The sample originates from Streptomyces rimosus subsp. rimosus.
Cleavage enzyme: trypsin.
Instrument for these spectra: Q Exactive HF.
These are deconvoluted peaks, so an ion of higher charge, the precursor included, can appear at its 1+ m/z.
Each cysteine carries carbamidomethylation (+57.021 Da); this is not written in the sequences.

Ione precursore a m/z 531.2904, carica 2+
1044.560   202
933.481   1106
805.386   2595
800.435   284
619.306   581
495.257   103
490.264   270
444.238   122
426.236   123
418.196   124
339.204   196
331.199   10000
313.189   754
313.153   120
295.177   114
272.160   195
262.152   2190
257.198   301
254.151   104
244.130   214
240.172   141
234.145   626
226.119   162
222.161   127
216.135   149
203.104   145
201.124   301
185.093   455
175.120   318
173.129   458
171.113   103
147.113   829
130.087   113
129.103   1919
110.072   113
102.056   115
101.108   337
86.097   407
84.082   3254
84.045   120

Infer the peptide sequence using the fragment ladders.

From precursor m/z 531.2904 and charge 2+, the neutral mass comes to 1060.566 Da.

We read the y series from the C-terminus, starting from water plus a proton (19.018):
y1 175.120: +156.102 = R
y2 262.152: +87.032 = S
y4 490.264: +228.112 = perhaps D + L/I, or E + V, or M + P (order unknown)
y5 619.306: +129.042 = E
y6 805.386: +186.080 = W
y7 933.481: +128.095 = K
Final y -> MH+: 128.09 = K

b ions, from the N-terminus, starting at a proton (1.007):
b2 257.198: +256.191 = perhaps K + K
b? 800.435: +543.237 = residues not identified by this step
MH+ less water exceeds the last b ion by 243.13, corresponding to perhaps D + K, or R + S (order unknown)

Putting the steps together: KKWE[228.112]SR. This is not a full sequence.

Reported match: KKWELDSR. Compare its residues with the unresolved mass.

Gap 228.112 -> LD (228.111)
Calculated mass 1060.567 Da; observed 1060.566 Da.

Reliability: near certain
Fragment ions: 84.082 is imm K-NH3, 805.386 is y6, 262.152 is y2, 933.481 is y7, 619.306 is y5, 86.097 is imm L/I, 101.108 is a1, 175.120 is y1, 257.198 is b2, 800.435 is b6, 490.264 is y4, 240.172 is b2-NH3, 444.238 is b7++, 84.045 is imm E-H2O, 102.056 is imm E